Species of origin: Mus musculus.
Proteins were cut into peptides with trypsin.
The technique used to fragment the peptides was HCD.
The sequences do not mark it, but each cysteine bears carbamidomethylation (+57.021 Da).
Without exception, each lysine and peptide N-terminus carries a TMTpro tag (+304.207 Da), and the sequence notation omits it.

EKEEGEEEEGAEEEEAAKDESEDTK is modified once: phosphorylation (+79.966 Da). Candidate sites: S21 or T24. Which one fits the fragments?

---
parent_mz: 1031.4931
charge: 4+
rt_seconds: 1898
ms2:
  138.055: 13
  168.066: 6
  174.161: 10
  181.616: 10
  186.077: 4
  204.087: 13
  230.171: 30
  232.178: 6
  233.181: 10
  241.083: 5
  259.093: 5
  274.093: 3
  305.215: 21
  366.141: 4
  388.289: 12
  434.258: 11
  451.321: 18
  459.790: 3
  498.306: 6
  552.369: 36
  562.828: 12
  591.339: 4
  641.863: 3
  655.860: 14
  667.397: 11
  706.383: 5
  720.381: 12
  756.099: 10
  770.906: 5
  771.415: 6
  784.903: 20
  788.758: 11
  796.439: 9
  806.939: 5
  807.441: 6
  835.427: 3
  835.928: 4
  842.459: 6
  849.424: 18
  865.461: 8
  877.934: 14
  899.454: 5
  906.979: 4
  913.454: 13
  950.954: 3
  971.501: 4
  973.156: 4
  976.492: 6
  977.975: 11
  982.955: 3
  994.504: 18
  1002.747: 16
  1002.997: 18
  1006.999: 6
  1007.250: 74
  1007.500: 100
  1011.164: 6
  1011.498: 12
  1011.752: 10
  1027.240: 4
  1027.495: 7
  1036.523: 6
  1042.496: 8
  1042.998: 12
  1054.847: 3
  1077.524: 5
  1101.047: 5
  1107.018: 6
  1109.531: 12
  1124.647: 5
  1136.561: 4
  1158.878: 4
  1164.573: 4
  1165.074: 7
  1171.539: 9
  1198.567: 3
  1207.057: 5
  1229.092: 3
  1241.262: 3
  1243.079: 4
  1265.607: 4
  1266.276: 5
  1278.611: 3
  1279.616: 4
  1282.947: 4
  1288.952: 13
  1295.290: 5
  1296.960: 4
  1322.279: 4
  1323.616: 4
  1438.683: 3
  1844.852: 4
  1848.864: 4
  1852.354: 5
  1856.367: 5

S21 accounts for y2 at 552.369, y3 at 667.397 and y4 at 796.439, which T24 cannot do. The location is S21: EKEEGEEEEGAEEEEAAKDES(+79.97)EDTK.

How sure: almost certain, 99%
Peaks accounted for:
451.32  y1
552.37  y2
667.40  y3
796.44  y4
434.26  b1
498.31  b3 2+
1124.65  b4
562.83  b4 2+
591.34  b5 2+
655.86  b6 2+
720.38  b7 2+
784.90  b8 2+
849.42  b9 2+
877.93  b10 2+
913.45  b11 2+
977.98  b12 2+
1042.50  b13 2+
1107.02  b14 2+
1171.54  b15 2+
1207.06  b16 2+
1011.16  b19 3+
865.46  y5-H3PO4
994.50  y6-H3PO4
1109.53  y7-H3PO4
771.42  y8-H3PO4 2+
806.94  y9-H3PO4 2+
842.46  y10-H3PO4 2+
906.98  y11-H3PO4 2+
971.50  y12-H3PO4 2+
1164.57  y16-H3PO4 2+
1229.09  y17-H3PO4 2+
1007.00  parent-H3PO4 4+
1027.24  parent-NH3 4+
305.22  intact tag
807.44  y9-H3PO4 2+ iso1
1011.50  b19 3+ iso1
1027.50  parent-NH3 4+ iso1
1043.00  b13 2+ iso1
1165.07  y16-H3PO4 2+ iso1